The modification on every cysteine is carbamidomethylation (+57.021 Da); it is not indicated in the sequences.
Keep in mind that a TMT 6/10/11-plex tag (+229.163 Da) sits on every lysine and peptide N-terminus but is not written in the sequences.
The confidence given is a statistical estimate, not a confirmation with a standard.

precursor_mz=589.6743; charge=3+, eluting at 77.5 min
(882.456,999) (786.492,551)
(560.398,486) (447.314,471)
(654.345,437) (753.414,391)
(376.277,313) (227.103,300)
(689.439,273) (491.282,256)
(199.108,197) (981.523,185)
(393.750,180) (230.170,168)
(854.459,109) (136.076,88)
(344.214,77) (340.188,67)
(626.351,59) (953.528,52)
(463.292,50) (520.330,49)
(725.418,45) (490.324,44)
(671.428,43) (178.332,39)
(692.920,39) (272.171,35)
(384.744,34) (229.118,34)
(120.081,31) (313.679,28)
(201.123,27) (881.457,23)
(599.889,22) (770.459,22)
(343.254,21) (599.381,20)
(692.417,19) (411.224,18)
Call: NFYVEVPELAK (very strong, 99%)
Error: -0.5 ppm; Intensity explained: 94%; Cleavages seen: 10 of 10; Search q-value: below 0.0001; Source protein: Probable ATP-dependent RNA helicase DDX46 (DDX46, Q7L014); Residues: 334-344; Protein's organism: Homo sapiens; Stretches of unproven order: none
What each peak is: 120.081 (F immonium); 136.076 (Y immonium); 199.108 (int. PE-CO); 201.123 (int. VE-CO); 227.103 (int. PE); 229.118 (int. VE); 230.170 (cleaved tag); 340.188 (int. PEL); 344.214 (b(1)); 376.277 (y(1)); 384.744 (y(5)-H2O^2); 393.750 (y(5)^2); 411.224 (int. PELA); 447.314 (y(2)); 463.292 (a(2)); 491.282 (b(2)); 560.398 (y(3)); 626.351 (a(3)); 654.345 (b(3)); 671.428 (y(4)-H2O); 689.439 (y(4)); 725.418 (a(4)); 753.414 (b(4)); 786.492 (y(5)); 854.459 (a(5)); 882.456 (b(5)); 953.528 (a(6)); 981.523 (b(6))

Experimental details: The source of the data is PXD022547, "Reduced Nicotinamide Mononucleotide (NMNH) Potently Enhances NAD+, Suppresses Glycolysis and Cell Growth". In terms of species, the sample is from Homo sapiens. The protease here was trypsin. Which instrument and fragmentation? Orbitrap Fusion Lumos and HCD.